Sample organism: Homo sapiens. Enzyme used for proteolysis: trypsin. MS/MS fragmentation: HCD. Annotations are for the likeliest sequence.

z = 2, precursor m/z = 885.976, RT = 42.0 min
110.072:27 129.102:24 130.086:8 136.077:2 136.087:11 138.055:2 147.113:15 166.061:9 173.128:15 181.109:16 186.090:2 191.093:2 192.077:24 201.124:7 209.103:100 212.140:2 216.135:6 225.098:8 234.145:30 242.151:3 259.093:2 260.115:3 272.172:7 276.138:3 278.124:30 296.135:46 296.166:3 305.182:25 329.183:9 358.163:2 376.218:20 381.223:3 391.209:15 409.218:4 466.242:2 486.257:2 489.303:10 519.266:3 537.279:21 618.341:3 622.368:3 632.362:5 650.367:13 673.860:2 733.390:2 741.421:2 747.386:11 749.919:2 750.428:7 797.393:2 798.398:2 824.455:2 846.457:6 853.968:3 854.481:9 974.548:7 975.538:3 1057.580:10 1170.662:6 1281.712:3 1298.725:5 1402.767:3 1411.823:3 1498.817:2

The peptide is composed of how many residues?
16 residues long.

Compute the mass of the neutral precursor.
By the relation M = (m/z − 1.00728) × 2, M is 1769.937 Da.

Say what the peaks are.
147.113 -> y1; 234.145 -> y2; 305.182 -> y3; 376.218 -> y4; 489.303 -> y5; 618.341 -> y6; 747.386 -> y7; 846.457 -> y8; 974.548 -> y9; 209.103 -> b2; 296.135 -> b3; 409.218 -> b4; 537.279 -> b5; 650.367 -> b6; 797.393 -> b7; 129.102 -> y1-H2O; 130.086 -> y1-NH3; 216.135 -> y2-H2O; 1298.725 -> y12-CH4SO; 1411.823 -> y13-CH4SO; 191.093 -> b2-H2O; 278.124 -> b3-H2O; 391.209 -> b4-H2O; 519.266 -> b5-H2O; 1402.767 -> b13-CH4SO; 181.109 -> a2; 381.223 -> a4; 622.368 -> a6; 173.128 -> int SI-CO; 201.124 -> int SI; 225.098 -> int HS; 242.151 -> int IQ; 259.093 -> int EE; 276.138 -> int M[Oxidation]K; 329.183 -> int SIQ; 358.163 -> int VEE; 466.242 -> int HSIQ; 486.257 -> int KVEE; 110.072 -> imm. H

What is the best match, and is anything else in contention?
AHSIQIM[Oxidation]KVEEIAASK
P(correct): 99%

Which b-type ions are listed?
b2, b3, b4, b5, b6 and b7.

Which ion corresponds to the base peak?
The identity of the m/z 209.103 peak is b2: the first 2 residues (AH), charge 1+.

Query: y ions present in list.
y1, y2, y3, y4, y5, y6, y7, y8 and y9.

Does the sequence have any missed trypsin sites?
1 skipped, after K8.